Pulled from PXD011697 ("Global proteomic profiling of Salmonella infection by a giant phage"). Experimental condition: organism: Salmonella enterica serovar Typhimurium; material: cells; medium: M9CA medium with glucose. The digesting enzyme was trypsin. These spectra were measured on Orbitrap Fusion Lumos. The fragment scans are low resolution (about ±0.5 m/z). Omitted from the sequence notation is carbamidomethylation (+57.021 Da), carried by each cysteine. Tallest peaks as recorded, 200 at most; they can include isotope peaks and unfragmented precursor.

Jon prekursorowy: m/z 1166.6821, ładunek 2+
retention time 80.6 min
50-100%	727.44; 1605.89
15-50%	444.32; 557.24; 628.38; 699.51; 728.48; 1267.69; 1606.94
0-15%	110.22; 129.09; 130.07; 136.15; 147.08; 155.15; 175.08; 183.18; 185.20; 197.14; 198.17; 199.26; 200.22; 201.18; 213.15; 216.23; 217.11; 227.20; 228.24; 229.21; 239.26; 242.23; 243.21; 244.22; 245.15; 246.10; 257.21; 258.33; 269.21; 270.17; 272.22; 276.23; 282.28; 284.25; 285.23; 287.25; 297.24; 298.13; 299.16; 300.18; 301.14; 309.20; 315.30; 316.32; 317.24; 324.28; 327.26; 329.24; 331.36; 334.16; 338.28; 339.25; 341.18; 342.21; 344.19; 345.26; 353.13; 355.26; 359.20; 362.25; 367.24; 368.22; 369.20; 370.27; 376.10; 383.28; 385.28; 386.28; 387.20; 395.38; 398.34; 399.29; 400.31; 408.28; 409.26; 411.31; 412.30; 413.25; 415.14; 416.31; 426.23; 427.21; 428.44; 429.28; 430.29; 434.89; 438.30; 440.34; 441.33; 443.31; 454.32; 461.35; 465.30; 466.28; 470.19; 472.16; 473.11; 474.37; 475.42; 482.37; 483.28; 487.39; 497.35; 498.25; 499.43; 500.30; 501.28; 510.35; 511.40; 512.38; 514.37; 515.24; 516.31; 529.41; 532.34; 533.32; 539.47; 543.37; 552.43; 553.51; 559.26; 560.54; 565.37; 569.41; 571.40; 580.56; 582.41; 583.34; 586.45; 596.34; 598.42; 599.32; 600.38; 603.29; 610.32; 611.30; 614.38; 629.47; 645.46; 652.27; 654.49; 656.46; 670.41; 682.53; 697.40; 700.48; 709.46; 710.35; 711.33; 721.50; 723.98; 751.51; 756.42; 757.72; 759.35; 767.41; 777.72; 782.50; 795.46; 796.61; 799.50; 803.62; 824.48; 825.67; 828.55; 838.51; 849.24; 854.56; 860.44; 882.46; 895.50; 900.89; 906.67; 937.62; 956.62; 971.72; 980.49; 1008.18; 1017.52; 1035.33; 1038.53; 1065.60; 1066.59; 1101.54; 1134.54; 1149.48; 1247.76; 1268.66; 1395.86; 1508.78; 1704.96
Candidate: KSEVLAVPLQPTLQQEVILAR
Probability correct: 99%
Monoisotopic mass: 2331.3526 Da | Mass error: -1.3 ppm | Matched intensity: 42% | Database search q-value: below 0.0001 | Residues the ladder does not order: K1-S2, P11-L13, Q15-E16, L19-A20
Peaks accounted for: 727.44 (b7) | 1605.89 (y14) | 628.38 (b6) | 699.51 (a7) | 557.24 (b5) | 1267.69 (y11) | 1606.94 (y14 isotope) | 444.32 (b4) | 728.48 (b7 isotope) | 709.46 (b7-H2O) | 426.23 (b4-H2O) | 529.41 (a5) | 610.32 (b6-H2O) | 600.38 (a6) | 175.08 (y1) | 416.31 (a4) | 472.16 (y4) | 327.26 (b3-H2O) | 359.20 (y3) | 682.53 (y6-H2O) | 571.40 (y5) | 216.23 (b2) | 345.26 (b3) | 1065.60 (b10) | 1268.66 (y11 isotope) | 937.62 (b9) | 629.47 (b6 isotope) | 956.62 (y8) | 1066.59 (b10 isotope) | 473.11 (y4 isotope) | 824.48 (b8) | 828.55 (y7) | 1704.96 (y15) | 1508.78 (y13)